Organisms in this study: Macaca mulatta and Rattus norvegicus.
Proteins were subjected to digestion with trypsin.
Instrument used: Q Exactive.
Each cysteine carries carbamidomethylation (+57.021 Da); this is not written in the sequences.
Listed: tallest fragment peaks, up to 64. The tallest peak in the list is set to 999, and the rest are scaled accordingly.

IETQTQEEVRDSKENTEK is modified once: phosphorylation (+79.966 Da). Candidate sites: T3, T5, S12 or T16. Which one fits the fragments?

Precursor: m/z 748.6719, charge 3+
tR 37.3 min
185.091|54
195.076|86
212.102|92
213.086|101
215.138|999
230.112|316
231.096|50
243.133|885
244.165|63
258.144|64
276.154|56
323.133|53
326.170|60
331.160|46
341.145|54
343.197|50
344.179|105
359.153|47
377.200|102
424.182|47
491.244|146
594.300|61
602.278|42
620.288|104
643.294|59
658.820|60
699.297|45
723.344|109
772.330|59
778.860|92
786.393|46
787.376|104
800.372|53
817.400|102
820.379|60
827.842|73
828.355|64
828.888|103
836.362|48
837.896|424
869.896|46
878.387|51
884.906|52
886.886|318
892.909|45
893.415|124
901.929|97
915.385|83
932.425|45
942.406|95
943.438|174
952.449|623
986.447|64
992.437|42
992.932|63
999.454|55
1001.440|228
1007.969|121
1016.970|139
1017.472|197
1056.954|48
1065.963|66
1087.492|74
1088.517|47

For y3 at 377.200, y4 at 491.244 and y5 at 620.288, S12 gives a match and placement on T16 gives none. The ion evidence from y10++ at 643.294, y12++ at 772.330 and y7 at 915.385 matches a modified S12 and not a modification on T5. Agreement with b3 at 344.179, y14++ at 886.886 and y7 at 915.385 is found for S12 but not for T3. S12 carries the modification: IETQTQEEVRDS(+79.97)KENTEK.

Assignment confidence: 99%
Annotation: 276.154 (y2 +EK), 377.200 (y3 +T), 491.244 (y4 +N), 620.288 (y5 +E), 915.385 (y7 +S(+79.97)K), 643.294 (y10++ +VRD), 772.330 (y12++ +EE), 836.362 (y13++ +Q), 886.886 (y14++ +T), 1001.440 (y16++ +TQ), 1065.963 (y17++ +E), 243.133 (b2 +IE), 344.179 (b3 +T), 258.144 (y2-H2O), 602.278 (y5-H2O), 817.400 (y7-H3PO4), 932.425 (y8-H3PO4), 1088.517 (y9-H3PO4), 594.300 (y10-H3PO4++), 658.820 (y11-H3PO4++), 699.297 (y11-NH3++), 723.344 (y12-H3PO4++), 787.376 (y13-H3PO4++), 827.842 (y13-NH3++), 837.896 (y14-H3PO4++), 901.929 (y15-H3PO4++), 952.449 (y16-H3PO4++), 992.437 (y16-H2O++), 992.932 (y16-NH3++), 1016.970 (y17-H3PO4++), 1056.954 (y17-H2O++), 326.170 (b3-H2O), 942.406 (b8-NH3), 215.138 (a2), 212.102 (internal TQ-H2O), 213.086 (internal ET-H2O), 230.112 (internal TQ), 231.096 (internal ET), 331.160 (internal TQT), 341.145 (internal ETQ-H2O), 359.153 (internal ETQ), 1017.472 (y17-H3PO4++ M+1)